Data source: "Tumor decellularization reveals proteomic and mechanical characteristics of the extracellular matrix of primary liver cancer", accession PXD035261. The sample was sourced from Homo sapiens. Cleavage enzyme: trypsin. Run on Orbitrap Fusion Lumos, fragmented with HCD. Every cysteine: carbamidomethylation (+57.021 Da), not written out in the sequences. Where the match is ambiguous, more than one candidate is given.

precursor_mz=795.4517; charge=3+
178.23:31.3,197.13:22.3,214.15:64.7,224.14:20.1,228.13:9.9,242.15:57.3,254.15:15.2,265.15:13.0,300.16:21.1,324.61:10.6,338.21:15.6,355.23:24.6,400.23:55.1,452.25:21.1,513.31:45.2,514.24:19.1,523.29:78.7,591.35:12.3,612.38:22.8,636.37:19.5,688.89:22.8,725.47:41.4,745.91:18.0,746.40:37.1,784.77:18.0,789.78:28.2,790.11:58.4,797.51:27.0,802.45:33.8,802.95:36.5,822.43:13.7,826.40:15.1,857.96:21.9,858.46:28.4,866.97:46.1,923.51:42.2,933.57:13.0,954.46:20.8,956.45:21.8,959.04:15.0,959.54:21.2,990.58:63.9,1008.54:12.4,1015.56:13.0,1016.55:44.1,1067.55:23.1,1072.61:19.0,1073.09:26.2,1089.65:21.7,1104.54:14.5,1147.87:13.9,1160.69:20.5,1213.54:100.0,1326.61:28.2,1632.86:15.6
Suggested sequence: QLINALQINN(deam)TAVGHALVLPAGR
Match probability: 65%
Not ruled out: QLINALQIN(deam)NTAVGHALVLPAGR, 30%
Organism: Homo sapiens
Annotation (first sequence): y4 = 400.23, y5 = 513.31, y6 = 612.38, y7 = 725.47, y9 = 933.57, y10 = 990.58, y11 = 1089.65, y12 = 1160.69, y14++ = 688.89, y15++ = 745.91, y16++ = 802.45, y20++ = 1015.56, b2 = 242.15, b3 = 355.23, y17-NH3++ = 857.96, b2-H2O = 224.14, b3-NH3 = 338.21, b4-NH3 = 452.25, b5-NH3 = 523.29, b6-NH3 = 636.37, a2 = 214.15, precursor-NH3+++ = 789.78, internal IN = 228.13, precursor-NH3+++ M+1 = 790.11, y16++ M+1 = 802.95, y17-NH3++ M+1 = 858.46